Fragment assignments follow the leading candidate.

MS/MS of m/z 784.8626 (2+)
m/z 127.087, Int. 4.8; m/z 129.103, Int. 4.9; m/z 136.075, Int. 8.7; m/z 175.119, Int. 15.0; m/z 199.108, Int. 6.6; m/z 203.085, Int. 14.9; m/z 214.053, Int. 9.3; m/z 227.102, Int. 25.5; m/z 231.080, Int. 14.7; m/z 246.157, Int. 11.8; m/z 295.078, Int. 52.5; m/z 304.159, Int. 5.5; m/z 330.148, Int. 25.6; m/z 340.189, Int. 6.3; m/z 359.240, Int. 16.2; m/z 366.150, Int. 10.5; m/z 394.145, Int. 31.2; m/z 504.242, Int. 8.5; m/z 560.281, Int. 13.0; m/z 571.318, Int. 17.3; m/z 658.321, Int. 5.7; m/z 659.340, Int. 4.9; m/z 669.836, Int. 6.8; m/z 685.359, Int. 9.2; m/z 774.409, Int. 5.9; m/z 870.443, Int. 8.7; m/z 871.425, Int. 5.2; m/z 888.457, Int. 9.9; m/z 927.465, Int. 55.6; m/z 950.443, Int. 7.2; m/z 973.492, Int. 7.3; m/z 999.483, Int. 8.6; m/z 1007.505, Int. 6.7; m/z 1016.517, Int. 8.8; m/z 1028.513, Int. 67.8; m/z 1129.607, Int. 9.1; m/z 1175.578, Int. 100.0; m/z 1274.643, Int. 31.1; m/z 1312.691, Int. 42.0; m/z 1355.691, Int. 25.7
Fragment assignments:
- y1 +R, 175.119
- y2 +A, 246.157
- y3 +L, 359.240
- y5 +PD, 571.318
- y6 +N, 685.359
- y8 +NA, 870.443
- y9 +G, 927.465
- y10 +T, 1028.513
- y11 +F, 1175.578
- y12 +V, 1274.643
- b2 +M[Oxidation]M[Oxidation], 295.078
- b3 +V, 394.145
- b2-CH4SO, 231.080
- b3-CH4SO, 330.148
- a3, 366.150
Plausible peptides:
#1 M[Oxidation]M[Oxidation]VFTGNANPDLAR | 0.99
PTMs: oxidation on M1 and oxidation on M2 | Molecular formula: C65H105N19O22S2 | Calculated monoisotopic mass: 1567.7123 Da | Backbone bonds with an ion: 10 of 13 | Measured neutral mass: 1567.711 Da

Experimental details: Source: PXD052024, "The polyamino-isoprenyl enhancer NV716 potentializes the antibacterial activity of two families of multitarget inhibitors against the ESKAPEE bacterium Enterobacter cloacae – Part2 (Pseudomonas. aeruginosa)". Sample from Pseudomonas aeruginosa BWHPSA046. Experimental condition: strain: PAO1; material: total cell lysate; extract: streptavidin enrichment of desthiobiotin-clicked proteins. The protease used was trypsin. The peptides were measured on Q Exactive Plus. Peaks come from MaxQuant's processed lists, in which most multiply charged fragments are given as 1+.